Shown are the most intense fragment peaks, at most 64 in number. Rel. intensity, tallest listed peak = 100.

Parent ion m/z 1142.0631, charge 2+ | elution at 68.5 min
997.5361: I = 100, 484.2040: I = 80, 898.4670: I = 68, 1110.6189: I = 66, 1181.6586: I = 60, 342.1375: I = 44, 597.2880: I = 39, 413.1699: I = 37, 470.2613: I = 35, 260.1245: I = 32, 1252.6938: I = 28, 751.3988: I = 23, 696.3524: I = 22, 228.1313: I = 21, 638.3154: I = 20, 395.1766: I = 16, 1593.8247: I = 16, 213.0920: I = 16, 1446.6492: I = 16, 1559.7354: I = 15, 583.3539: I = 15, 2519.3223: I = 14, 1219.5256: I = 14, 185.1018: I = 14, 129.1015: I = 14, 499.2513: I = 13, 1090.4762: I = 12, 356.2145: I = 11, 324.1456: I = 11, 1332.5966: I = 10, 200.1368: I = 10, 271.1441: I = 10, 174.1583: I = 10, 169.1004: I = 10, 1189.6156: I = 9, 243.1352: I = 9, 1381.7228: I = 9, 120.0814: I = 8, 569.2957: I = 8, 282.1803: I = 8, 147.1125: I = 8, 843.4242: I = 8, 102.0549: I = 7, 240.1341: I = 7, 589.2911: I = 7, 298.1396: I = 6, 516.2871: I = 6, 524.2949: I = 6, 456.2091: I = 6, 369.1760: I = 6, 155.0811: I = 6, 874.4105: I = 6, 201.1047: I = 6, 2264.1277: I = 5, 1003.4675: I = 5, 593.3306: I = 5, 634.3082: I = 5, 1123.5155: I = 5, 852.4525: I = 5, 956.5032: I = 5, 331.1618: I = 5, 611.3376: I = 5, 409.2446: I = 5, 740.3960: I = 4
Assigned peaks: y4 = 516.2871; y7 = 874.4105; y9 = 1090.4762; y10 = 1219.5256; y11 = 1332.5966; y12 = 1446.6492; y13 = 1559.7354; b2 = 169.1004; b3 = 282.1803; b6 = 611.3376; b6-H2O = 593.3306; immonium E = 102.0549
Suggested sequence: APIIESILNLESENEDNNIR (90%)
Modifications: none
Formula: C96H159N27O37
Monoisotopic mass: 2282.1390 Da
Matched intensity: 10%
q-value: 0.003
Precursor neutral mass: 2282.112 Da
Order taken from the database: A1-P2, I4-S6, S12-E13, N14-D16, N17-R20

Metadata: Enzyme used for proteolysis: trypsin.